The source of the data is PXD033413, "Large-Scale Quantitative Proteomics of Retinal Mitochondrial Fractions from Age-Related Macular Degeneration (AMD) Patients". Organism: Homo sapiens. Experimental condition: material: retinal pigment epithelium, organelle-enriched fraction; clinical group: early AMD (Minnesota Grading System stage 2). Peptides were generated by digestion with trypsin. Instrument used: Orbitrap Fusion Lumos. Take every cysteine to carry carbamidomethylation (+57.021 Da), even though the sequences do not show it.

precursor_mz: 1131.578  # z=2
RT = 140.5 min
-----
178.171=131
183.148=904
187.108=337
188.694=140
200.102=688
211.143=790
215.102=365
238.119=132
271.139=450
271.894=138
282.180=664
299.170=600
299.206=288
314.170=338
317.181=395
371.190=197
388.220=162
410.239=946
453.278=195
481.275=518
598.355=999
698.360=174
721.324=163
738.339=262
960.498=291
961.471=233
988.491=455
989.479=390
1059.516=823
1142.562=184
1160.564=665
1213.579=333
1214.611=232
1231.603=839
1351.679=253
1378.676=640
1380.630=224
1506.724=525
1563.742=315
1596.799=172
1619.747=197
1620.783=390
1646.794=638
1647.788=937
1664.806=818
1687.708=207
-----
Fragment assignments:
* 183.148 = internal PL-CO
* 187.108 = a2
* 200.102 = internal AQ
* 211.143 = internal PL
* 215.102 = b2
* 271.139 = internal AQA
* 282.180 = internal PLA
* 299.170 = y3-H2O
* 314.170 = b3
* 317.181 = y3
* 371.190 = y4-NH3
* 388.220 = y4
* 410.239 = internal PLAQ
* 481.275 = internal PLAQA
* 598.355 = y6
* 721.324 = b6-NH3
* 738.339 = b6
* 988.491 = b8
* 1059.516 = b9
* 1142.562 = b10-H2O
* 1160.564 = b10
* 1213.579 = b11-H2O
* 1231.603 = b11
* 1378.676 = b12
* 1506.724 = b13
* 1563.742 = b14
* 1646.794 = b15-H2O
* 1647.788 = b15-NH3
* 1664.806 = b15
Peptide: DVVFNYLHATAFQGTPLAQAV
Assignment confidence: firm, 99%
Modified residues: none
Calculated monoisotopic mass: 2261.1481 Da
Matched intensity: 81%
Bond coverage: 13 of 20
Protein: Cytochrome b-c1 complex subunit 1, mitochondrial (UQCRC1, P31930)
Protein positions: 181-201
Protein's organism: Homo sapiens
Observed mass: 2261.141 Da
Specificity: one end was not made by the enzyme